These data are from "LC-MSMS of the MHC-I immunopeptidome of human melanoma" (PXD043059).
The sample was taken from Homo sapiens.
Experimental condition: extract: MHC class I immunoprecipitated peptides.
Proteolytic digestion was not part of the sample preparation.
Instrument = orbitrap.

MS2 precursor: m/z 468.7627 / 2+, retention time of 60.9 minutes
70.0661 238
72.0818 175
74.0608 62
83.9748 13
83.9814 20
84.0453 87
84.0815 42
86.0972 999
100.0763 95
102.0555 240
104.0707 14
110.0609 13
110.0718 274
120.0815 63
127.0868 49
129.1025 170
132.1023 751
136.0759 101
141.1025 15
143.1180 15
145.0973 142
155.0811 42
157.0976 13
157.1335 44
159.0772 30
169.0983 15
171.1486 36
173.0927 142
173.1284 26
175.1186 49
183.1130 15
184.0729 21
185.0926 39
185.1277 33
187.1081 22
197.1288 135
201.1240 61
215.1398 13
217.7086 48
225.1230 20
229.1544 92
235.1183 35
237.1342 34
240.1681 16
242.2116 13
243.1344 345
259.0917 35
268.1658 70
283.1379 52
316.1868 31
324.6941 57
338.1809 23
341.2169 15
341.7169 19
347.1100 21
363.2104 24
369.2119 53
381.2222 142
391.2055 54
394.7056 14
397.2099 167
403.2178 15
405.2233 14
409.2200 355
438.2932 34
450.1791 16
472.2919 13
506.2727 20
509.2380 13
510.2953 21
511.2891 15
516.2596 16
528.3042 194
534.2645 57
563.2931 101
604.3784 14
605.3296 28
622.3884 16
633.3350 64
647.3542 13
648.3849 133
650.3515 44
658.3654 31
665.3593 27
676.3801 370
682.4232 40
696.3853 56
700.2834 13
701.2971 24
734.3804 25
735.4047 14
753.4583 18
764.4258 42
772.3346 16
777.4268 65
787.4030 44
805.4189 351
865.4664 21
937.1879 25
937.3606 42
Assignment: ATVHPGLEL
Estimated confidence: almost certain, 99%
PTMs: none
Elemental formula: C42H69N11O13
Intensity explained: 73%
Bond coverage: 8 of 8
Species: Homo sapiens
Order not shown by the fragments: none
Fragment assignments:
70.0661,P immonium
72.0818,V immonium
74.0608,T immonium
84.0453,E-H2O immonium
86.0972,L/I immonium
102.0555,E immonium
110.0718,H immonium
132.1023,y(1)
145.0973,a(2)
155.0811,b(2)-H2O
173.0927,b(2)
173.1284,TV-CO internal
183.1130,TV-H2O internal
201.1240,TV internal
235.1183,HP internal
237.1342,VH internal
243.1344,y(2)-H2O
268.1658,PGL internal
338.1809,TVH internal
381.2222,a(4)
391.2055,b(4)-H2O
397.2099,PGLE internal
403.2178,b(8) 2+
405.2233,HPGL internal
409.2200,b(4)
506.2727,b(5)
510.2953,y(5)-H2O
528.3042,y(5)
563.2931,b(6)
647.3542,y(6)-H2O
648.3849,a(7)
658.3654,b(7)-H2O
665.3593,y(6)
676.3801,b(7)
764.4258,y(7)
777.4268,a(8)
787.4030,b(8)-H2O
805.4189,b(8)
865.4664,y(8)